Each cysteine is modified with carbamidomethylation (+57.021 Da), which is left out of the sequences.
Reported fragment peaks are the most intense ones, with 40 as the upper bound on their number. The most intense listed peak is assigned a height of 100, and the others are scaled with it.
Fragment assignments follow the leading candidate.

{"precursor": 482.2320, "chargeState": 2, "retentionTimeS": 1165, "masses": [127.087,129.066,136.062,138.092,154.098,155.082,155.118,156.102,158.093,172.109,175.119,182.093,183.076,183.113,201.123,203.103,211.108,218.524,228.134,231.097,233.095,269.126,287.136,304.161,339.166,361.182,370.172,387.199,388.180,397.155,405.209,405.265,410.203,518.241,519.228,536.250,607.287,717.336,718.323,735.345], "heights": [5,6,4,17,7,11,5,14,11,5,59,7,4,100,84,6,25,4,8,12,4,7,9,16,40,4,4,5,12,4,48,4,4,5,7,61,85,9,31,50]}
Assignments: y1 +R (175.119), y2 +E (304.161), y3 +T (405.209), y4 +M (536.250), y5 +A (607.287), y6 +Q (735.345), y1-NH3 (158.093), y2-NH3 (287.136), y3-H2O (387.199), y3-NH3 (388.180), y4-H2O (518.241), y4-NH3 (519.228), y6-H2O (717.336), y6-NH3 (718.323), b2-H2O (211.108), b3-H2O (339.166), b4-H2O (410.203), a2 (201.123), int TE-CO (203.103), int VQ (228.134), int TE (231.097), int MT (233.095)
Assignment: EVQAMTER [very strong]
Formula: C38H66N12O15S
Calculated mass: 962.4491 Da
Mass error: +0.3 ppm
Explained intensity: 74%
Species: Proteus mirabilis
Measured neutral mass: 962.449 Da

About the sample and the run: The study covers Candida albicans and Proteus mirabilis HI4320. Experimental condition: strain: HI4320; medium: KBM cell culture medium; treatment: none (unconditioned medium); time: 5 h. Protease for the digest: trypsin. The instrument in this experiment was Q Exactive HF.